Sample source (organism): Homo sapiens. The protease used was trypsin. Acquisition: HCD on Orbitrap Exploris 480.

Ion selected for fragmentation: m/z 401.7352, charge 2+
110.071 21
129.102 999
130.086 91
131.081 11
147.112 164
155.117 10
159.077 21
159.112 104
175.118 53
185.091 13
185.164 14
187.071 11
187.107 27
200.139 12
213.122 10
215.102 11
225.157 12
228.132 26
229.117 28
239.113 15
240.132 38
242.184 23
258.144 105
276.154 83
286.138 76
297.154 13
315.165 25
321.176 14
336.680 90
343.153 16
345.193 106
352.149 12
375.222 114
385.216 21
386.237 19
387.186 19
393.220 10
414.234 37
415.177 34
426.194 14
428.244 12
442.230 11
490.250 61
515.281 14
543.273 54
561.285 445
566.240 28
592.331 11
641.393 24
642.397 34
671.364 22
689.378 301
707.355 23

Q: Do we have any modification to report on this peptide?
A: No modifications to list.

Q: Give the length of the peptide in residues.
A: Its length is 7 residues.

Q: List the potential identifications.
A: IKADVEK
Est. probability: 99%

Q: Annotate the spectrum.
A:
147.112,y1
276.154,y2
375.222,y3
490.250,y4
561.285,y5
689.378,y6
345.193,y6++
242.184,b2
428.244,b4
129.102,y1-H2O
130.086,y1-NH3
258.144,y2-H2O
543.273,y5-H2O
671.364,y6-H2O
336.680,y6-NH3++
225.157,b2-NH3
393.220,precursor-NH3++
159.077,int. AD-CO
187.071,int. AD
187.107,int. DV-CO
200.139,int. KA
215.102,int. DV
229.117,int. VE
286.138,int. ADV
315.165,int. KAD
414.234,int. KADV
415.177,int. ADVE

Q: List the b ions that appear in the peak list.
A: b2 and b4.

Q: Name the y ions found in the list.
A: y1, y2, y3, y4, y5 and y6.